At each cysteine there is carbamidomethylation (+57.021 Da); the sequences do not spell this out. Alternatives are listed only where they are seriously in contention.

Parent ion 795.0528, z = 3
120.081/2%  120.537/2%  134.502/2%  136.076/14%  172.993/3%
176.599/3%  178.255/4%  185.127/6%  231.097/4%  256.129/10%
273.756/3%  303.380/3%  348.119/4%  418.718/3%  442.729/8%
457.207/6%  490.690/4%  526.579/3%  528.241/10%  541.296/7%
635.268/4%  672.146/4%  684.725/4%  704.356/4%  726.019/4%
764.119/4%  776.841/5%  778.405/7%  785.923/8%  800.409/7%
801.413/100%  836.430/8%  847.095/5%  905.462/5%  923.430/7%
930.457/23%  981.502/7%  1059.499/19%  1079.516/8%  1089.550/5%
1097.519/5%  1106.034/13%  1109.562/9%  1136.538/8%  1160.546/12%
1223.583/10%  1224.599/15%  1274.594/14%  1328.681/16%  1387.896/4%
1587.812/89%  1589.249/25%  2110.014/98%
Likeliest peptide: ATTPAR[Label:13C(6)15N(4)]EPFQNTEEPYENIR[Label:13C(6)15N(4)] 0.99
Calculated monoisotopic mass: 2382.1355 Da | Precursor error: +0.5 ppm | Matched intensity: 53% | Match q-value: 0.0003 | Species: Homo sapiens | Precursor neutral mass: 2382.137 Da
Peak assignments:
ion	m/z
imm F	120.081
imm Y	136.076
y1	185.127
internal TE	231.097
b3-H2O	256.129
y4	541.296
y5	704.356
y6	801.413
y7	930.457
b9	981.502
y8	1059.499
y18-NH3++	1097.519
y18++	1106.034
b10	1109.562
y9	1160.546
y10	1274.594
y17	2110.014

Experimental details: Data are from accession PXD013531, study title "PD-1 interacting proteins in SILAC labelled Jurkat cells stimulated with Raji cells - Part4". Taxon: Homo sapiens. Sample details: strain: Jurkat T cells with heavy-labelled Raji B cells; material: PD-1-OST affinity-purified complexes from cell lysate; extract: Strep-Tactin affinity purification. Peptides were generated by digestion with trypsin. For these measurements the instrument was Orbitrap Fusion Lumos. Where isotope peaks gave a fragment's charge, it was converted to its singly charged m/z.